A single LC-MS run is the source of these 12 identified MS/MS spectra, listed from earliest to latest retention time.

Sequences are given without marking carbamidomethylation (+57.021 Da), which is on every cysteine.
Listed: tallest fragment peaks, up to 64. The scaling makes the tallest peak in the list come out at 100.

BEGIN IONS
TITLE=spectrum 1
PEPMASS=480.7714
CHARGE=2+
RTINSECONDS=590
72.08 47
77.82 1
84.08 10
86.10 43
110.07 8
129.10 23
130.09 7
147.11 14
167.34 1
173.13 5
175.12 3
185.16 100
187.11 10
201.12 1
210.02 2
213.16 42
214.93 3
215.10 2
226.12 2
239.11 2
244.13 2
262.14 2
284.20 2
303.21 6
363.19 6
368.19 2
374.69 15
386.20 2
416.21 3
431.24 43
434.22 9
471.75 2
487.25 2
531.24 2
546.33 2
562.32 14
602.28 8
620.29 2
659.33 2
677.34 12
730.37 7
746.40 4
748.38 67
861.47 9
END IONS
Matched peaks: 72.08 imm V; 84.08 imm K-NH3; 86.10 imm L/I; 129.10 y1-H2O; 130.09 y1-NH3; 147.11 y1; 185.16 a2; 213.16 b2; 244.13 y2-H2O; 262.14 y2; 284.20 b3; 363.19 y3; 374.69 y7(2+); 386.20 internal-ADKA; 416.21 y4-H2O; 431.24 y8(2+); 434.22 y4; 562.32 y5; 677.34 y6; 730.37 y7-H2O; 748.38 y7; 861.47 y8
Best hit: VLADKATDK
Confidence: 99%
Next best: none
Modified residues: none
Observed mass: 959.528 Da
Stretches of unproven order: none

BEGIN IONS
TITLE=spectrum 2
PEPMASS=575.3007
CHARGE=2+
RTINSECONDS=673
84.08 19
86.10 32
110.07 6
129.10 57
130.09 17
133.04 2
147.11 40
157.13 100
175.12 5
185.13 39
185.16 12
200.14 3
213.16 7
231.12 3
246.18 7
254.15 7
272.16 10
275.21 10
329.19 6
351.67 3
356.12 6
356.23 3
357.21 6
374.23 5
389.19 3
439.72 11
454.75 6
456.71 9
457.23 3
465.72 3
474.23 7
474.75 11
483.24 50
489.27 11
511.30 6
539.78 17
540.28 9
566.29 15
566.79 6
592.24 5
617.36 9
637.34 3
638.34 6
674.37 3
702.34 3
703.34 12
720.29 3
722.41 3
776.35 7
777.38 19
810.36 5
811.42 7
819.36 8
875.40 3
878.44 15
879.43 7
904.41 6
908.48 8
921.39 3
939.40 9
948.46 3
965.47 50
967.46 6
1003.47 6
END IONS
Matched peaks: 84.08 imm K-NH3; 86.10 imm L/I; 129.10 y1-H2O; 130.09 y1-NH3; 133.04 imm C(cam); 147.11 y1; 157.13 a2; 185.13 b2; 246.18 y2; 254.15 b3-H2O; 272.16 b3; 356.23 y3-H2O; 357.21 y3-NH3; 374.23 y3; 389.19 y6(2+); 439.72 y7(2+); 474.23 y8-H2O(2+); 483.24 y8(2+); 489.27 y4; 539.78 y9(2+); 566.29 precursor-H2O(2+); 566.79 precursor-NH3(2+); 617.36 y5; 776.35 b7; 777.38 y6; 878.44 y7; 904.41 b8; 965.47 y8; 1003.47 b9
Best hit: ALSTCKDQVK
Confidence: 99%
Next best: none
Modified residues: only the fixed ones
Observed mass: 1148.587 Da
Stretches of unproven order: none

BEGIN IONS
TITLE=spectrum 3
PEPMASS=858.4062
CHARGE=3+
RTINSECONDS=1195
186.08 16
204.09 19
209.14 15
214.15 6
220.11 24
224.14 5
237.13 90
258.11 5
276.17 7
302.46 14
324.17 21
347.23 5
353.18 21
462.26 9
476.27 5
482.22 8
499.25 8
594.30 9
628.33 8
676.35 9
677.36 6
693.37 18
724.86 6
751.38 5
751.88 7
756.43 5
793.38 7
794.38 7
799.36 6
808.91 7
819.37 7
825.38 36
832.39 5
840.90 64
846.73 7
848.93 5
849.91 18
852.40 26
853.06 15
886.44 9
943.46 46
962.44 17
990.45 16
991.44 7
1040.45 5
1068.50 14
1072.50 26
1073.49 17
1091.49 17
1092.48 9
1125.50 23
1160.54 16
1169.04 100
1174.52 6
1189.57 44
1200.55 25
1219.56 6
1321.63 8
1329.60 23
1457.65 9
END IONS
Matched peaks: 209.14 a2; 237.13 b2; 324.17 b3; 347.23 y3; 476.27 y4; 594.30 b6; 676.35 y6; 724.86 y13(2+); 825.38 y23(3+); 852.40 precursor-H2O(3+); 962.44 y9; 990.45 y18(2+); 1040.45 b20-H2O(2+); 1068.50 y20(2+); 1091.49 y10; 1169.04 y22(2+)
Best hit: VHSNGVSDEAEKTKENGDAEESLK
Confidence: 90%
Next best: none
Modified residues: none
Observed mass: 2572.197 Da
Stretches of unproven order: G5-V6, S7-E11, K12-K14, N16-D18, A19-E20, S22-K24

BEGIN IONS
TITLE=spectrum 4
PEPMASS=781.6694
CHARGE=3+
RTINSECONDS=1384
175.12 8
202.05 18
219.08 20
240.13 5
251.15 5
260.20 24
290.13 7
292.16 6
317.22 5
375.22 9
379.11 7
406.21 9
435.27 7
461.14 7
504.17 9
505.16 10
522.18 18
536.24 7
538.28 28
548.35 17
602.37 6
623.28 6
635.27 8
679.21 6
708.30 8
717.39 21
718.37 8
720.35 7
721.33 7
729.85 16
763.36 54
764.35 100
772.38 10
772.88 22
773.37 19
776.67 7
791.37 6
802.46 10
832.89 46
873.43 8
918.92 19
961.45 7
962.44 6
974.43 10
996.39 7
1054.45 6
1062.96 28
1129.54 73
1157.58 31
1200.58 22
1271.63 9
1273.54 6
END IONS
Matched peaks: 219.08 b2; 260.20 y2; 317.22 y3; 379.11 b3; 461.14 internal-CQGD; 536.24 internal-PETHA; 679.21 b6; 832.89 y16(2+); 918.92 y18(2+); 974.43 y19-NH3(2+); 1054.45 y20-NH3(2+); 1062.96 y20(2+); 1129.54 y11; 1200.58 y12
Best hit: AM[Oxidation]CQGDPETHAPSGNAQEEGIK
Confidence: 90%
Next best: none
Modified residues: oxidation on M2
Observed mass: 2341.986 Da
Stretches of unproven order: A1-M2, G5-D6, P7-H10, P12-E19, I21-K22

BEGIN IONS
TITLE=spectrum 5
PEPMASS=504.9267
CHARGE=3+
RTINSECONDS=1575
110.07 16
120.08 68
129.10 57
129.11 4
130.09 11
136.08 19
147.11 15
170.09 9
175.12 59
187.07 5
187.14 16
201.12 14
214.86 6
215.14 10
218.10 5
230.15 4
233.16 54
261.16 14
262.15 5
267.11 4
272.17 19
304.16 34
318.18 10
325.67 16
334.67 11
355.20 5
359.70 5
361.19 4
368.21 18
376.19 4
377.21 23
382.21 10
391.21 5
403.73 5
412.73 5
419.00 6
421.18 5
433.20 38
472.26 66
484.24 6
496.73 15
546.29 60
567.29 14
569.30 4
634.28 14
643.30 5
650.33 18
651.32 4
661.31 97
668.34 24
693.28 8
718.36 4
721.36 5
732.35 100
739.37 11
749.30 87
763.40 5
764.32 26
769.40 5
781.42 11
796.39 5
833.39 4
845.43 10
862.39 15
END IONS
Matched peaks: 110.07 imm H; 129.11 imm R; 175.12 y1; 187.07 internal-AD; 187.14 internal-TI-CO; 215.14 internal-TI; 230.15 b2; 267.11 internal-HE; 304.16 y2; 325.67 b6-H2O(2+); 334.67 b6(2+); 382.21 b7-H2O(2+); 391.21 b7(2+); 433.20 y3; 484.24 b9(2+); 546.29 y4; 567.29 b5; 643.30 y5-H2O; 650.33 b6-H2O; 661.31 y5; 668.34 b6; 732.35 y6; 763.40 b7-H2O; 781.42 b7; 845.43 y7
Best hit: TKHEATIADLEER
Confidence: 98%
Next best: none
Modified residues: none
Observed mass: 1511.758 Da
Stretches of unproven order: T1-K2, H3-A5

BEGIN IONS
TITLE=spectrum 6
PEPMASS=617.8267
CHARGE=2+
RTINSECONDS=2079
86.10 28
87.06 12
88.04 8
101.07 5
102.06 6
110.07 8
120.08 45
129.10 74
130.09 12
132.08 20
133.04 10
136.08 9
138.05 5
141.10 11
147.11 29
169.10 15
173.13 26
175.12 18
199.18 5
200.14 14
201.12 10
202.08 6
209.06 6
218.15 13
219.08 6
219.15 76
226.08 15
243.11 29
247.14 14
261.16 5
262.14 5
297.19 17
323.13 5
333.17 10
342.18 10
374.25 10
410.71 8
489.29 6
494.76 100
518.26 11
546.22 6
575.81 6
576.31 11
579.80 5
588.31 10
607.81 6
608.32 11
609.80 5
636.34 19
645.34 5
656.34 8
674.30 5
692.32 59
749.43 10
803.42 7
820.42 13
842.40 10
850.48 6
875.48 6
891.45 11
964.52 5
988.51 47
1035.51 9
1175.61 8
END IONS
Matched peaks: 88.04 imm D; 120.08 imm F; 129.10 y1-H2O; 130.09 y1-NH3; 141.10 internal-PA-CO; 147.11 y1; 169.10 internal-PA; 200.14 internal-AK; 219.15 a2; 247.14 b2; 262.14 y2; 297.19 internal-PAK; 333.17 y3; 410.71 y7(2+); 494.76 y9(2+); 546.22 internal-PFDAD; 656.34 internal-PAKPFD; 692.32 y6; 820.42 y7; 891.45 y8; 988.51 y9
Best hit: FVPAKPFDADK
Confidence: 99%
Next best: none
Modified residues: none
Observed mass: 1233.639 Da
Stretches of unproven order: F1-V2, P6-D8
Apparently also in the isolation window: NQVAM[Oxidation]NPNNTIFDAKR (3+), giving 175.12 y1; 243.11 b2; 342.18 b3; 374.25 y3; 636.34 y5; 749.43 y6; 850.48 y7; 964.52 y8; 1175.61 y10

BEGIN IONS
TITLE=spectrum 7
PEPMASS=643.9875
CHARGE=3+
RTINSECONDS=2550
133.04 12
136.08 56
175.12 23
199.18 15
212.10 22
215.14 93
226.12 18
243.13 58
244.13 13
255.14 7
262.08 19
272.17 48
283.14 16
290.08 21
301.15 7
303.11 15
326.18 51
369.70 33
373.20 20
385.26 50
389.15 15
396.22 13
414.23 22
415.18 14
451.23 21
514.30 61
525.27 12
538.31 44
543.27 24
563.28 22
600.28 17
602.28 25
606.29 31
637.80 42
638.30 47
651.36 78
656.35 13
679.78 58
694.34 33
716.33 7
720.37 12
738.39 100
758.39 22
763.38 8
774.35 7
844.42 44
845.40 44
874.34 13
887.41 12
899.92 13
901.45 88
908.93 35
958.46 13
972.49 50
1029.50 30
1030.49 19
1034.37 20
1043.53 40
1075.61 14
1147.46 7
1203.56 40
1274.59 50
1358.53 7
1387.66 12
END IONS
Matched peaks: 133.04 imm C(cam); 136.08 imm Y; 175.12 y1; 215.14 a2; 243.13 b2; 255.14 y2-NH3; 272.17 y2; 301.15 internal-GDK; 303.11 internal-ACA; 326.18 y5(2+); 369.70 y6(2+); 385.26 y3; 414.23 internal-GDKI; 415.18 b4; 451.23 y7(2+); 514.30 y4; 525.27 b5-H2O; 543.27 b5; 563.28 y15(3+); 602.28 y10(2+); 606.29 y16(3+); 637.80 y11(2+); 638.30 precursor-NH3(3+); 651.36 y5; 656.35 b6; 694.34 y12(2+); 720.37 y6-H2O; 738.39 y6; 758.39 y13(2+); 844.42 y15(2+); 887.41 b8; 899.92 y16-H2O(2+); 901.45 y7; 908.93 y16(2+); 958.46 b9; 972.49 y8; 1029.50 b10; 1043.53 y9; 1203.56 y10; 1274.59 y11; 1387.66 y12
Best hit: IEGDKIACAAYSHELPR
Confidence: 99%
Next best: none
Modified residues: only the fixed ones
Observed mass: 1928.941 Da
Stretches of unproven order: G3-D4

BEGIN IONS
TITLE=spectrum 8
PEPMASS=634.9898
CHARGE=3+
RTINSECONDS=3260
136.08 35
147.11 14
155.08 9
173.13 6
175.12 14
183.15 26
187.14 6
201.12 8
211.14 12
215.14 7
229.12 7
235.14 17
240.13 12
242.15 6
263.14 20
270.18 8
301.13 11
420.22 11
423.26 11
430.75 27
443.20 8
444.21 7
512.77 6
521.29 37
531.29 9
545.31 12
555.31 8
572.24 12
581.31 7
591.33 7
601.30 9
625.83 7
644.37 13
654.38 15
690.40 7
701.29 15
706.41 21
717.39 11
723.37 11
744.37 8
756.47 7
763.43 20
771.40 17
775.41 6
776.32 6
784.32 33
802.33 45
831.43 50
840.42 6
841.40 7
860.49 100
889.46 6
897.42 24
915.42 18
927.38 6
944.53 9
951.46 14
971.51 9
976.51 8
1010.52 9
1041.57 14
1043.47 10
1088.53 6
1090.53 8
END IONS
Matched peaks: 136.08 imm Y; 147.11 y1; 155.08 internal-PG; 187.14 internal-TL-CO; 215.14 internal-TL; 235.14 internal-VY-CO; 242.15 internal-LQ; 263.14 internal-VY; 423.26 y3; 430.75 y8(2+); 443.20 b4; 572.24 b5; 601.30 internal-PGPSVY; 701.29 b6; 706.41 y6; 763.43 y7; 784.32 b7-H2O; 802.33 b7; 860.49 y8; 897.42 b8-H2O; 915.42 b8; 971.51 y9-NH3; 1043.47 b9
Best hit: SAFHEETLQPGPSVYLK
Confidence: 99%
Next best: none
Modified residues: none
Observed mass: 1901.948 Da
Stretches of unproven order: S1-H4, P12-V14, Y15-L16

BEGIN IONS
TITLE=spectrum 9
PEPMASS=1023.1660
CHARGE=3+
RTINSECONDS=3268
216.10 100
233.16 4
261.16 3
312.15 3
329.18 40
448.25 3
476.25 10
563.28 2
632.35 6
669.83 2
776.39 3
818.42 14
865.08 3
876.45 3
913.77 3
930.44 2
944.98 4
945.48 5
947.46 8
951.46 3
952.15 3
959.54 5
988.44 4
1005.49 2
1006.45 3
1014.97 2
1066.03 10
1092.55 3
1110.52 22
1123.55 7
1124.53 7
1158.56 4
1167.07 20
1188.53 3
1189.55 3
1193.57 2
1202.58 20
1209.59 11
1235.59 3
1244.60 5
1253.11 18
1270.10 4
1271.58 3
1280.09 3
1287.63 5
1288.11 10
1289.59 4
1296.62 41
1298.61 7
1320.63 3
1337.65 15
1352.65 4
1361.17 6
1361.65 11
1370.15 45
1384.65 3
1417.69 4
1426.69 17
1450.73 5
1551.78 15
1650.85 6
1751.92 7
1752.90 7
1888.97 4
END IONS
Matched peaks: 216.10 b2; 233.16 internal-IF-CO; 261.16 internal-IF; 312.15 b3-NH3; 329.18 b3; 448.25 a4; 476.25 b4; 563.28 b5; 632.35 y5; 776.39 y13(2+); 818.42 y7; 876.45 y15(2+); 913.77 y24(3+); 930.44 y8-NH3; 944.98 y16(2+); 945.48 y16(2+) 13C; 947.46 y8; 1066.03 y18(2+); 1110.52 y9; 1123.55 y19(2+); 1158.56 y20-NH3(2+); 1167.07 y20(2+); 1193.57 y21-H2O(2+); 1202.58 y21(2+); 1209.59 y10; 1244.60 y22-NH3(2+); 1253.11 y22(2+); 1287.63 b23-H2O(2+); 1288.11 b23-NH3(2+); 1296.62 b23(2+); 1320.63 y11-NH3; 1337.65 y11; 1361.65 y24-NH3(2+); 1370.15 y24(2+); 1417.69 y25-H2O(2+); 1426.69 y25(2+); 1450.73 y12; 1551.78 y13; 1650.85 y14; 1888.97 y16
Best hit: SQIFSTASDNQHTVTIQVYEGERPMTK
Confidence: 99%
Next best: none
Modified residues: none
Observed mass: 3066.476 Da
Stretches of unproven order: S1-Q2, N10-Q11, G21-E22, P24-K27

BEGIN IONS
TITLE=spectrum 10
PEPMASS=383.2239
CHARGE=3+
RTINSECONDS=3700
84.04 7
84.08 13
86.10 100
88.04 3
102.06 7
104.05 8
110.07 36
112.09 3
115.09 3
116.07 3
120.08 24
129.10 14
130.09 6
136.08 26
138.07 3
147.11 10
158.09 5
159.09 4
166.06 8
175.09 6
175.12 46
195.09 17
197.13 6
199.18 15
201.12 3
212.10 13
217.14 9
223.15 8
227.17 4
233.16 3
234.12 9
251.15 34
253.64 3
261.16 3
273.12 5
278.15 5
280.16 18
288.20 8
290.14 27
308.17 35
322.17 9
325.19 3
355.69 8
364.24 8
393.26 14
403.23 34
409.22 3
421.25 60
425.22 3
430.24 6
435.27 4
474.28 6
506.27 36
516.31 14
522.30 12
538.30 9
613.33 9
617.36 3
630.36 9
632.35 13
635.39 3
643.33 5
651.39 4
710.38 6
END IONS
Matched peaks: 86.10 imm L/I; 88.04 imm D; 110.07 imm H; 112.09 imm R-NH3; 158.09 y1-NH3; 175.12 y1; 195.09 b2; 199.18 internal-LI-CO; 212.10 internal-PN; 227.17 internal-LI; 273.12 y2-NH3; 290.14 y2; 308.17 b3; 355.69 y6-NH3(2+); 393.26 a4; 403.23 y3; 421.25 b4; 516.31 y4; 613.33 y5-NH3; 630.36 y5; 632.35 b6; 710.38 y6-NH3
Best hit: HGLIPNLLDR
Confidence: 99%
Next best: none
Modified residues: none
Observed mass: 1146.650 Da
Stretches of unproven order: H1-G2

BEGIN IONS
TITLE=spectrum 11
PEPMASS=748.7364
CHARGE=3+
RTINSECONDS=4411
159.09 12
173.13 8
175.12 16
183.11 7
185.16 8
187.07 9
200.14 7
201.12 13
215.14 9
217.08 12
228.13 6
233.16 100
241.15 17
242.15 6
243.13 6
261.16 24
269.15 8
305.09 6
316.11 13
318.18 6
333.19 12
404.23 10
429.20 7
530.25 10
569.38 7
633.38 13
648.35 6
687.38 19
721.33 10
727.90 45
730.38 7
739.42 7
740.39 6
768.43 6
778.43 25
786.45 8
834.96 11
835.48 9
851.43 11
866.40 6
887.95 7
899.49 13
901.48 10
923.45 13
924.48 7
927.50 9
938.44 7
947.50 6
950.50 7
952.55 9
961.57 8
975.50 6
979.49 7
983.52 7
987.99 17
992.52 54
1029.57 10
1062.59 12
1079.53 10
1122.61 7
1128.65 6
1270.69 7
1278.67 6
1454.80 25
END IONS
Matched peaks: 159.09 imm W; 187.07 internal-GE; 200.14 internal-QV-CO; 215.14 internal-LT; 228.13 internal-QV; 233.16 a2; 243.13 internal-EL; 261.16 b2; 316.11 internal-GEE; 318.18 b3; 333.19 y2; 404.23 y3; 429.20 internal-IGEE; 687.38 y6; 727.90 y13(2+); 768.43 y7-H2O; 778.43 y14(2+); 786.45 y7; 834.96 y15(2+); 899.49 y16(2+); 901.48 y8; 947.50 b18-H2O(2+); 983.52 y18-H2O(2+); 992.52 y18(2+); 1029.57 y9; 1128.65 y10; 1454.80 y13
Best hit: FIGEELTPTQVKDVPSVAWK
Confidence: 99%
Next best: none
Modified residues: none
Observed mass: 2243.187 Da
Stretches of unproven order: F1-I2, P8-Q10, P15-V17, W19-K20

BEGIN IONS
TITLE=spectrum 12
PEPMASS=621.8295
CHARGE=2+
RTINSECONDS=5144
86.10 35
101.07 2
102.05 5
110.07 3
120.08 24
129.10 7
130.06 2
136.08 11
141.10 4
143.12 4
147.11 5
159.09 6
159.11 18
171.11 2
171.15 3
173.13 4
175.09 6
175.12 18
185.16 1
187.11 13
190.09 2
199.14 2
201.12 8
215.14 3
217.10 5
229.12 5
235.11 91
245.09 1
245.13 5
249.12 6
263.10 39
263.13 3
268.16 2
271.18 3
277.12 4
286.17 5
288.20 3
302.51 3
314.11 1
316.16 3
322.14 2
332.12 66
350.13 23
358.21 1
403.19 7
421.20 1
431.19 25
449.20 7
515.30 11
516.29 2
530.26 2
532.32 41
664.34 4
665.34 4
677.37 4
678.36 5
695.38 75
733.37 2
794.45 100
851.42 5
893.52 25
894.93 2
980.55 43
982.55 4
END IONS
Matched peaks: 86.10 imm L/I; 120.08 imm F; 136.08 imm Y; 159.11 internal-SV-CO; 171.15 internal-VV-CO; 175.12 y1; 187.11 internal-SV; 199.14 internal-VV; 235.11 a2; 245.09 b2-H2O; 245.13 internal-PF; 263.10 b2; 268.16 internal-SVV-H2O; 271.18 y2-NH3; 286.17 internal-SVV; 288.20 y2; 322.14 a3; 332.12 b3-H2O; 350.13 b3; 358.21 internal-PFI; 421.20 a4; 431.19 b4-H2O; 449.20 b4; 515.30 y4-NH3; 530.26 b5-H2O; 532.32 y4; 678.36 y5-NH3; 695.38 y5; 794.45 y6; 893.52 y7; 980.55 y8
Best hit: DFSVVYPFIR
Confidence: 99%
Next best: none
Modified residues: none
Observed mass: 1241.644 Da
Stretches of unproven order: D1-F2, P7-F8

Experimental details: The biological material was derived from Nasonia vitripennis. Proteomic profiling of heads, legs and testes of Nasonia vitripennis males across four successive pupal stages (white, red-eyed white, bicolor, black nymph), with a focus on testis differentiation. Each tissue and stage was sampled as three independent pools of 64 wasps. Protease used: trypsin. The experiment used Q Exactive HF as its mass spectrometer.